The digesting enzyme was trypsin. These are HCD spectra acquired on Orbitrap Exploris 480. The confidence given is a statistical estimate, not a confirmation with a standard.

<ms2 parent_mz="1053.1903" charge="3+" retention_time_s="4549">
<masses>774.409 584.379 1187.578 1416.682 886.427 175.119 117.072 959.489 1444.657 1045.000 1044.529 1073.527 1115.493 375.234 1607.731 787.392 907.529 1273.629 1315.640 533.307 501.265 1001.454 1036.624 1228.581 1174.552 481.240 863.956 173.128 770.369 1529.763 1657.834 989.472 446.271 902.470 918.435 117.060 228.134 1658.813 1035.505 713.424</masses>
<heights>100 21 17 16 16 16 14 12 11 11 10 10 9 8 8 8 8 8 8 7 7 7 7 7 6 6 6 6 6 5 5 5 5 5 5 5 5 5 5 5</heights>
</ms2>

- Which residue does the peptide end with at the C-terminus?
  R, arginine.

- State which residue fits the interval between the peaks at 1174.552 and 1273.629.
  The residue mass of valine (V) is 99.068, which matches the gap of 99.077.

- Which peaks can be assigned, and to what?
  175.12: y1 +R, 375.23: y3 +SI, 446.27: y4 +A, 533.31: y5 +S, 774.41: y8 +PGS, 902.47: y9 +Q, 959.49: y10 +G, 1073.53: y11 +N, 1187.58: y12 +N, 1315.64: y13 +Q, 1416.68: y14 +T, 1529.76: y15 +I, 1657.83: y16 +Q, 501.27: b5, 787.39: b8 +TNA, 918.44: b9 +M, 989.47: b10 +A, 1174.55: b12 +GQ, 1273.63: b13 +V, 770.37: b8-17, 173.13: a2, 228.13: int(QV)

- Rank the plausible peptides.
  TVSNVTNAMAGQVAGVQITQNNGQPGSSASIR
Estimated confidence: near certain
Could also be: nothing close

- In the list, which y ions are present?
  y1, y3, y4, y5, y8, y9, y10, y11, y12, y13, y14, y15 and y16.

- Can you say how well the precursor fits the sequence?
  m/z (calc) = 1053.1933; error = -2.9 ppm.